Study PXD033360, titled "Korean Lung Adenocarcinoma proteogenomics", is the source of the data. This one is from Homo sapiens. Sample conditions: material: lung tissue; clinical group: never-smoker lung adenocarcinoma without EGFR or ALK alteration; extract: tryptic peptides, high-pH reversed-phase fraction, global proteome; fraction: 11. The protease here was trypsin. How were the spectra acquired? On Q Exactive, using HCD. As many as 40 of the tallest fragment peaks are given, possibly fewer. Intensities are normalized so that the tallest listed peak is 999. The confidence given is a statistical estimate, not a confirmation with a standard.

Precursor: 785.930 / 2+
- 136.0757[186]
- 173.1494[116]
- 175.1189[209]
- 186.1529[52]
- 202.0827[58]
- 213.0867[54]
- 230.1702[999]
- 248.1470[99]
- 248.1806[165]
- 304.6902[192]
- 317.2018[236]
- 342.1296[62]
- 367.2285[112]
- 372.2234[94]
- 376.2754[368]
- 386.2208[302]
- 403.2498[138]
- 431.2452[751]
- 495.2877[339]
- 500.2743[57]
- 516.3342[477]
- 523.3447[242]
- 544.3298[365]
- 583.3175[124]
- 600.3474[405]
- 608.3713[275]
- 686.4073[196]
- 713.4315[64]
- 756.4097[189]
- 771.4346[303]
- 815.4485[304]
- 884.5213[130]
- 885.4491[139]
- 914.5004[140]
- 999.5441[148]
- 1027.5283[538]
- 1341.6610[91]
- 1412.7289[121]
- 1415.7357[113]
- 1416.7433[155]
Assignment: [TMT6plex]-SNIPDEYFK[TMT6plex]
Estimated confidence: 99%
Chemical formula: C67[13C]8H113N13[15N]2O21 | Calculated monoisotopic mass: 1569.8445 Da | Explained intensity: 58% | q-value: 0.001 | Source protein: Lumican (LUM, P51884) | Neutral mass: 1569.845 Da | Cleavage: one end was not made by the enzyme | Order taken from the database: P4-D5
Assignments:
y1: 376.2754
y2: 523.3447
y3: 686.4073
y4: 815.4485
y6: 1027.5283
b1: 317.2018
b2: 431.2452
b3: 544.3298
b5: 756.4097
b6: 885.4491
a2: 403.2498
a3: 516.3342
int PD: 213.0867
int PDE: 342.1296
Y immonium: 136.0757
tag ion: 230.1702